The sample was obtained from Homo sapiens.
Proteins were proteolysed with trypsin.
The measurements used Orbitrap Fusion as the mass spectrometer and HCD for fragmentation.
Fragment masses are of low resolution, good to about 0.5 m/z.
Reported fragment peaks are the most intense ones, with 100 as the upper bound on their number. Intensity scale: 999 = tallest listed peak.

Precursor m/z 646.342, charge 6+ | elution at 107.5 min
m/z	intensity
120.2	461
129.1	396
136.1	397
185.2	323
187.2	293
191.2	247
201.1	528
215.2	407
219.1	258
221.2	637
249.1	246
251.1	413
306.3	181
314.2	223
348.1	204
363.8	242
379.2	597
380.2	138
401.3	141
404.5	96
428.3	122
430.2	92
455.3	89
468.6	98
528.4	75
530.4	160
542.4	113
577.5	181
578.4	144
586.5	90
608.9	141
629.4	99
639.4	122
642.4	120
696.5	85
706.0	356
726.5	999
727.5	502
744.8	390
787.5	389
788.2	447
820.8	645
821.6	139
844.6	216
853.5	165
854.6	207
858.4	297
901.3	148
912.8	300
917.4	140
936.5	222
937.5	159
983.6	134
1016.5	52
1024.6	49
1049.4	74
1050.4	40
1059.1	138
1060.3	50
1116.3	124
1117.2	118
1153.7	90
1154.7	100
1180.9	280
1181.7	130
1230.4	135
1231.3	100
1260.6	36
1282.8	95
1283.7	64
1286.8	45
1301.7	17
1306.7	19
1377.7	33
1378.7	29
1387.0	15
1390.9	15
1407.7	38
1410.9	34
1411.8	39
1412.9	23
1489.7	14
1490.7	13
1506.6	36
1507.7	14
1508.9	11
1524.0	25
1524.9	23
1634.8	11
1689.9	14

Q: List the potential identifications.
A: IHQPYTLTFAELVEDYEHYIKEGLEKPVEIIR, 99%

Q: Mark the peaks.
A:
120.2,F immonium
136.1,Y immonium
201.1,y3²⁺
251.1,b2
363.8,y6²⁺
379.2,b3
380.2,b3 iso1
401.3,y3
530.4,y4
577.5,y10²⁺
629.4,y5
639.4,b5
706.0,y12²⁺ or y17³⁺
726.5,y6
727.5,y6 iso1
744.8,y18³⁺
787.5,y19³⁺
820.8,y20³⁺
853.5,b7
854.6,y7
858.4,y21³⁺
901.3,y22³⁺
912.8,y15²⁺
936.5,b8-H2O
937.5,b8-H2O iso1
983.6,y8
1016.5,b17-H2O²⁺
1049.4,y17-H2O²⁺
1116.3,y18²⁺
1153.7,y10
1154.7,b10-H2O
1180.9,y19²⁺
1230.4,y20²⁺
1282.8,y11
1286.8,y21²⁺
1301.7,b11
1377.7,y23-H2O²⁺
1410.9,y12
1524.0,y13
1524.9,y13 iso1

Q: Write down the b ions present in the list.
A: b2, b3, b5, b7 and b11.